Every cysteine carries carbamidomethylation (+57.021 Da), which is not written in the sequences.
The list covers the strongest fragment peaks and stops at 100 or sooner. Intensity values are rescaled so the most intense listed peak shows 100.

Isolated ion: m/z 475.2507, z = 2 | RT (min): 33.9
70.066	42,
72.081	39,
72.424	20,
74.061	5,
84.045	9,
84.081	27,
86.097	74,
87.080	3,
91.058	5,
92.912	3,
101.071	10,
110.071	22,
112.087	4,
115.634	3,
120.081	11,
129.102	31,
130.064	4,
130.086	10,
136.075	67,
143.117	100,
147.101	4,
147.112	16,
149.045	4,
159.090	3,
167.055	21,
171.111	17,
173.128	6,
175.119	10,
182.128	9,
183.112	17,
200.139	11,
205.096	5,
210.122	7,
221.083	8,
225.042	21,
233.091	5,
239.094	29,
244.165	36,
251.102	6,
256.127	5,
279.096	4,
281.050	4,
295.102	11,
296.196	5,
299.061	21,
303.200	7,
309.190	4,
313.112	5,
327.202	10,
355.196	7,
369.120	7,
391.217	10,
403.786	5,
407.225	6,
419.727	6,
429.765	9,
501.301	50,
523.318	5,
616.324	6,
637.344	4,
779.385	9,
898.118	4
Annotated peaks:
ion	m/z
imm P	70.066
imm V	72.081
imm T	74.061
imm K-NH3	84.081
imm L/I	86.097
y1-H2O	129.102
y1-NH3	130.086
imm Y	136.075
a2	143.117
y1	147.112
b2	171.111
internal-YD-CO	251.102
internal-PTG	256.127
internal-YD	279.096
y3	303.200
internal-PTGV	355.196
y5	501.301
y6	616.324
y7	779.385
Candidates, best first:
1) GLYDPTGVK (0.99)
Precursor error: -5.0 ppm
Cleavages seen: 5 of 8
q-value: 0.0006
Protein: S-adenosylmethionine synthase (metK, A0A0K2G880)
Location: 211-219
Species: Nitrospira moscoviensis
Neutral mass: 948.487 Da

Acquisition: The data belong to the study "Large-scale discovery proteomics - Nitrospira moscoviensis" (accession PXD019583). The sample originates from Nitrospira moscoviensis. Proteins were cut into peptides with trypsin. Instrument | Q Exactive.